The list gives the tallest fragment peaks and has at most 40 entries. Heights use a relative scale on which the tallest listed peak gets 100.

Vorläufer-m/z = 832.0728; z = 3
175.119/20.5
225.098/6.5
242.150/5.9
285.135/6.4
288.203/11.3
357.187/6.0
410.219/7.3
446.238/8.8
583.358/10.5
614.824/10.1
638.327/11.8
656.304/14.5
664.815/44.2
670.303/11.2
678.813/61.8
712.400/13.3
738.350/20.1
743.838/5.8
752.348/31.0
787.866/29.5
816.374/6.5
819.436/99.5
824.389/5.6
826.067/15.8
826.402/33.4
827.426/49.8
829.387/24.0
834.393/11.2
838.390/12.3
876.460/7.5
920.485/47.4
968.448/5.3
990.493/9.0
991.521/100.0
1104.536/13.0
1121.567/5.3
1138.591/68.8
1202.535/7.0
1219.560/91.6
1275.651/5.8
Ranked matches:
1. RAELIEDYNDHFATPYIAAER - confident, 99%
Mods: none
Molecular formula: C111H164N30O36
Calculated mass: 2493.1925 Da
Error: +1.7 ppm
Intensity explained: 86%
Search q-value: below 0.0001
Protein: Propionyl-CoA carboxylase beta chain (PCCase) (Propanoyl-CoA:carbon dioxide ligase) (pcc, Q0RRE6)
Location: 423-443
Protein's organism: Frankia alni
Precursor neutral mass: 2493.197 Da
Residues whose order the peaks leave open: R1-E3, P15-Y16, A18-E20
Peak identities: 991.521 is y9; 819.436 is y7; 1219.560 is b10; 1138.591 is y10; 678.813 is b11(2+); 827.426 is b7; 920.485 is y8; 826.402 is precursor-17(3+); 752.348 is b12(2+); 787.866 is b13(2+); 829.387 is b14-18(2+); 175.119 is y1; 826.067 is precursor-18(3+); 712.400 is b6; 1104.536 is b9; 838.390 is b14(2+); 638.327 is y11(2+); 834.393 is y14(2+); 670.303 is b11-17(2+); 583.358 is b5; 990.493 is b8; 446.238 is y4; 410.219 is y7(2+); 1202.535 is b10-17; 285.135 is int HF; 357.187 is b3; 1275.651 is y11; 743.838 is b12-17(2+); 968.448 is b16(2+); 1121.567 is y10-17

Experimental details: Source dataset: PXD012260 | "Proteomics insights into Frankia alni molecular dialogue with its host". Sample from Frankia alni ACN14a. Conditions of this sample: strain: ACN14a. Proteins were digested with trypsin. Mass spectrometer used: Q Exactive.